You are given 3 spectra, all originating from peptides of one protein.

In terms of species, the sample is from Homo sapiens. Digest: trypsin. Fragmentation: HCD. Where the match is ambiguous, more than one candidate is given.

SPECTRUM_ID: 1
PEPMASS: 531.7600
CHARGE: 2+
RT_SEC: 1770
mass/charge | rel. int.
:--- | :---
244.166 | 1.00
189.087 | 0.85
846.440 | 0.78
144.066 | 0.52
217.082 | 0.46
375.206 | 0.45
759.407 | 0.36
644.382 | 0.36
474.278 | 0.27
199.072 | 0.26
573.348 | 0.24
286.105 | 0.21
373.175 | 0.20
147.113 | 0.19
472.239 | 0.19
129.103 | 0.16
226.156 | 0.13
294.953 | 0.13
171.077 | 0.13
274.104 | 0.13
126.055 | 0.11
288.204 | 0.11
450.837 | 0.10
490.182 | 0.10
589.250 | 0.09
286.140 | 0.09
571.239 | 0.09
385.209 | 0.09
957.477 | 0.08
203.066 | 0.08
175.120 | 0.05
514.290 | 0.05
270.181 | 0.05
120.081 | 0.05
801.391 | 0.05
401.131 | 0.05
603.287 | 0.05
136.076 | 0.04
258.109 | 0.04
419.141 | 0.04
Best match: DTSDAVVMPK - 0.99
Ion assignments: 129.103 y1-H2O+; 147.113 y1+; 189.087 a2+; 199.072 b2-H2O+; 203.066 int. SD; 217.082 b2+; 226.156 y2-H2O+; 244.166 y2+; 270.181 int. AVV; 274.104 int. SDA; 286.105 b3-H2O+; 286.140 int. DAV; 373.175 int. SDAV; 375.206 y3+; 385.209 int. DAVV; 401.131 b4-H2O+; 419.141 b4+; 474.278 y4+; 490.182 b5+; 571.239 b6-H2O+; 573.348 y5+; 589.250 b6+; 644.382 y6+; 759.407 y7+; 846.440 y8+

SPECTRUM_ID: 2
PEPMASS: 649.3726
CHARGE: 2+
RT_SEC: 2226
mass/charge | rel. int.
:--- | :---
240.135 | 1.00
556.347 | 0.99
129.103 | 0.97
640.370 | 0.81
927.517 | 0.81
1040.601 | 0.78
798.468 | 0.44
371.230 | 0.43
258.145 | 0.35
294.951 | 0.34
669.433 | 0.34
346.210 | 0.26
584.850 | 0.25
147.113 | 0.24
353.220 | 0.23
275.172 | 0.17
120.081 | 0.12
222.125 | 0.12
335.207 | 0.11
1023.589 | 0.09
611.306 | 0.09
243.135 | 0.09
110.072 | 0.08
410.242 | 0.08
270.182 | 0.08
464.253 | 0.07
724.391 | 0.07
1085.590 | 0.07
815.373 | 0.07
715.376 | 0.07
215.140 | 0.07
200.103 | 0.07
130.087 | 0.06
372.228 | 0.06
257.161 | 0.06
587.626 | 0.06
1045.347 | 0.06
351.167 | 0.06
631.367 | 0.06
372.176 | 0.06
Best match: EKLEELPLAQK - 0.99
Ion assignments: 129.103 y1-H2O+; 130.087 y1-NH3+; 147.113 y1+; 200.103 int. AQ; 215.140 int. LE-CO; 240.135 b2-H2O+; 243.135 int. LE; 257.161 y2-H2O+; 258.145 b2+; 275.172 y2+; 346.210 y3+; 353.220 b3-H2O+; 371.230 b3+; 372.176 int. LEE; 410.242 int. PLAQ; 556.347 y5+; 584.850 y10++; 611.306 b5-H2O+; 640.370 p-H2O++; 669.433 y6+; 724.391 b6-H2O+; 798.468 y7+; 927.517 y8+; 1040.601 y9+

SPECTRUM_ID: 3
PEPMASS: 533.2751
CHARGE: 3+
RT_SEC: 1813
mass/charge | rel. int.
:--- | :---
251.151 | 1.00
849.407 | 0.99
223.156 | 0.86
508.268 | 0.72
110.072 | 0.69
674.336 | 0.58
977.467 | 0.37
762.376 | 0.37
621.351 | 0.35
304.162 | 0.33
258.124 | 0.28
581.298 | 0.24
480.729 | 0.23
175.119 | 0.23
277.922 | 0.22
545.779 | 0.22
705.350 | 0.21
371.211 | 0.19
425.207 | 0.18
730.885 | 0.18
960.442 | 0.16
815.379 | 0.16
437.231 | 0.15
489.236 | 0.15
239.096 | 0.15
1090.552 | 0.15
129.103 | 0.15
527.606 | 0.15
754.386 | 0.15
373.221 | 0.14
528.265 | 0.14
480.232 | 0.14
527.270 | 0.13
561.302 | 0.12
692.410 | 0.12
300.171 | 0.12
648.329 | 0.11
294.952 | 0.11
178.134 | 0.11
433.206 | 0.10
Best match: HLWAIQSGGSKEER - 0.99
Ion assignments: 110.072 imm H; 175.119 y1+; 223.156 a2+; 251.151 b2+; 258.124 int. WA; 300.171 int. LW; 304.162 y2+; 371.211 int. LWA; 425.207 y8++; 433.206 y3+; 437.231 b3+; 480.232 y9-H2O++; 480.729 y9-NH3++; 489.236 y9++; 508.268 b4+; 527.270 p-H2O+++; 527.606 p-H2O+++ isotope; 545.779 y10++; 561.302 y4+; 581.298 y11++; 621.351 b5+; 648.329 y5+; 674.336 y12++; 705.350 y6+; 730.885 y13++; 762.376 y7+; 849.407 y8+; 960.442 y9-NH3+; 977.467 y9+; 1090.552 y10+

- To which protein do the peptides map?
  Cytoplasmic dynein 2 intermediate chain 1 (DYNC2I1, Q8WVS4).

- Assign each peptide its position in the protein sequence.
  HLWAIQSGGSKEER (21-34), EKLEELPLAQK (403-413), DTSDAVVMPK (573-582).

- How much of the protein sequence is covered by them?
  35/1066 residues (3%).